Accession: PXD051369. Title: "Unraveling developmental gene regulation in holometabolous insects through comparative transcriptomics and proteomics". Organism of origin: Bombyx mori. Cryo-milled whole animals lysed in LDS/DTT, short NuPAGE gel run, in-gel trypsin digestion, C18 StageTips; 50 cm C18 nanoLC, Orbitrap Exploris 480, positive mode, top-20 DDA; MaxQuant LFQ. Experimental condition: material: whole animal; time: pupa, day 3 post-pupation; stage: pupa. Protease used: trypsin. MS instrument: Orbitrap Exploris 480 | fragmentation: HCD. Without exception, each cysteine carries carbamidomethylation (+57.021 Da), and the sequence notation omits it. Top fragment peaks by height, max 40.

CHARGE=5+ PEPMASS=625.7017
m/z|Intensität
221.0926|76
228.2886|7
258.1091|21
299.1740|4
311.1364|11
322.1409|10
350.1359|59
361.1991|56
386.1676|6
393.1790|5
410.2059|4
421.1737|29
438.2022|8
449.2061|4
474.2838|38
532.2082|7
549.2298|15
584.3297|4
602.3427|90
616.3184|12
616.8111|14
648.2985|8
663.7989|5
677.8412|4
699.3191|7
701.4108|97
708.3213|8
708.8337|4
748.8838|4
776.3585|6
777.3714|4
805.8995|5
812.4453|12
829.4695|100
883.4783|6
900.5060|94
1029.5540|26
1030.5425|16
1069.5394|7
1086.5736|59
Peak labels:
258.11 → b2
663.80 → b12-18^2
677.84 → y12^2
699.32 → b13-18^2
708.32 → b13^2
748.88 → y14^2
805.90 → y15^2
ID: EQHDQAAEIHGQAVNAAVDHSWQAVDAVK
Confidence in the match: 0.60
Also possible: another sequence or form (confidence 0.40)
Neutral mass: 3123.472 Da